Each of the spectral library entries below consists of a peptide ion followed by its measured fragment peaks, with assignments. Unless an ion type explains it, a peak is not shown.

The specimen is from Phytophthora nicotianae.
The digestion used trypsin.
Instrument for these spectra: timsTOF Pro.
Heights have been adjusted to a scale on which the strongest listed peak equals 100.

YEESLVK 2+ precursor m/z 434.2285
246.1810	1	y2
265.1190	9	a2
293.1160	5	b2
328.1150	3	internal-EES-H2O
330.1660	4	internal-ESL
346.1280	5	internal-EES
359.2680	4	y3
422.1590	2	b3
446.2980	16	y4
491.1770	4	b4-H2O
509.1920	3	b4
557.3290	19	y5-H2O
558.3120	4	y5-NH3
575.3440	65	y5
594.2780	3	a5
604.2580	2	b5-H2O
622.2700	2	b5
686.3750	17	y6-H2O
704.3840	100	y6
867.4540	4	precursor
Est. probability: 0.99

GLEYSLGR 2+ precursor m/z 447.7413
345.2300	3	y3
432.2590	24	y4
438.7380	3	precursor-H2O(2+)
439.2310	4	precursor-NH3(2+)
595.3220	77	y5
663.3410	3	b6
706.3510	15	y6-H2O
724.3660	100	y6
820.4320	4	y7-NH3
Est. probability: 0.99